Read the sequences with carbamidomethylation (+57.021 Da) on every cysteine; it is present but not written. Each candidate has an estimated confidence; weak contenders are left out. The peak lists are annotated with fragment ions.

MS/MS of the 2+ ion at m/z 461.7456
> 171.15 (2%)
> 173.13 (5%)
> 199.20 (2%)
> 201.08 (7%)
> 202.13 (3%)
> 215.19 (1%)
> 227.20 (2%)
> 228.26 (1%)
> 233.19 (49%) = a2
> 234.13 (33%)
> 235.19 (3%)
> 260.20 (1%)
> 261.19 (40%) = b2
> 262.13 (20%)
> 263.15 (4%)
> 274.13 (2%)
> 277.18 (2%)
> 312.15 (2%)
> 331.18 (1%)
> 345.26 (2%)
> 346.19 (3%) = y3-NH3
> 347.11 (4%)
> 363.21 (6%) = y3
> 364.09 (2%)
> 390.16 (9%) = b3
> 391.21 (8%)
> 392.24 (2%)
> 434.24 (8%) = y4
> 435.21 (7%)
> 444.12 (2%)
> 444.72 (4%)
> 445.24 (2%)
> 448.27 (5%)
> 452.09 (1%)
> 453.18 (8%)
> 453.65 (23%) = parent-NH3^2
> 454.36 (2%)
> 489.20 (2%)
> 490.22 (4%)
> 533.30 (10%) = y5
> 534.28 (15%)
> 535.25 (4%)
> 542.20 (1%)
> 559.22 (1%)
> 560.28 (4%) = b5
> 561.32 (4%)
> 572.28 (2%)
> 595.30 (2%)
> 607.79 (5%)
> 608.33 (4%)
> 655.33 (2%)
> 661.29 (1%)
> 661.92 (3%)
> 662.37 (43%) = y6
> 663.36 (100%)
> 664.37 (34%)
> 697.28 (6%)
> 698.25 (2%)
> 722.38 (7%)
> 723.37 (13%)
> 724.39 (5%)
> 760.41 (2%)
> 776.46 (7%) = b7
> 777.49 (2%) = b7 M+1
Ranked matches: {"FLEVASEK": "95%"}
Calculated mass: 921.4807 Da
Precursor error: -4.4 ppm
Bond coverage: 5 of 7
Residues whose order the peaks leave open: F1-L2, S6-E7

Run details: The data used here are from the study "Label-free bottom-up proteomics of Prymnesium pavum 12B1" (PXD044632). Taxonomy: Prymnesium parvum. Recorded for this sample: strain: 12B1; material: lyophilized cell pellet; extract: tryptic peptides (urea/SDS lysate). Proteins were cut into peptides with trypsin. The instrument in this experiment was Orbitrap Fusion; ions were fragmented by CID. MS2 resolution: low (0.5 m/z tolerance).